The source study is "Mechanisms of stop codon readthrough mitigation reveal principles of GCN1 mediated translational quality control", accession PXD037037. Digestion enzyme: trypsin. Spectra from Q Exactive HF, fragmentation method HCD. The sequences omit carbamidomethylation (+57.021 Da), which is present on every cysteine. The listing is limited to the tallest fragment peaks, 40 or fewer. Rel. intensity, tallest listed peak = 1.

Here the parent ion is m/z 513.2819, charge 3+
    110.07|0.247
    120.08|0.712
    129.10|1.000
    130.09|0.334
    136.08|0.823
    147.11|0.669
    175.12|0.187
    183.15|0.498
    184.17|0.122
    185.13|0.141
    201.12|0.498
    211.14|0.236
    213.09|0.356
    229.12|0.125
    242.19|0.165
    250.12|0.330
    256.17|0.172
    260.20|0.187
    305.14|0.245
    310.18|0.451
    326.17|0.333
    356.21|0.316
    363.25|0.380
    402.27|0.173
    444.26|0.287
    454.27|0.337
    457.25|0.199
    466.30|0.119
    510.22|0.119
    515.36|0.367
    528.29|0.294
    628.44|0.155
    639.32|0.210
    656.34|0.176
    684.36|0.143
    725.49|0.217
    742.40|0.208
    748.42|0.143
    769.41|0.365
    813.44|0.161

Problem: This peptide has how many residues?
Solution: 13 residues long.

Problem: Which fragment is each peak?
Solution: immonium F at 120.08, y1-H2O+ at 129.10, y1-NH3+ at 130.09, immonium Y at 136.08, y1+ at 147.11, b2+ at 242.19, y2+ at 310.18, internal LPD at 326.17, b4+ at 454.27, y3+ at 457.25, y4+ at 528.29, y5-NH3+ at 639.32, y5+ at 656.34, b7+ at 769.41

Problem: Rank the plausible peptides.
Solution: KLPDISDLQAFYK
Probability: 0.99

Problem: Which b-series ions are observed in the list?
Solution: b2, b4 and b7.

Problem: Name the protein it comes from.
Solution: Probable arginine--tRNA ligase, cytoplasmic (rars-1, Q19825, Caenorhabditis elegans), residues 314 to 326.

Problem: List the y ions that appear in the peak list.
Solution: y1, y2, y3, y4 and y5.

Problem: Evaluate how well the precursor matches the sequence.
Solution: The error is +3.3 ppm, given a calculated m/z of 513.2802.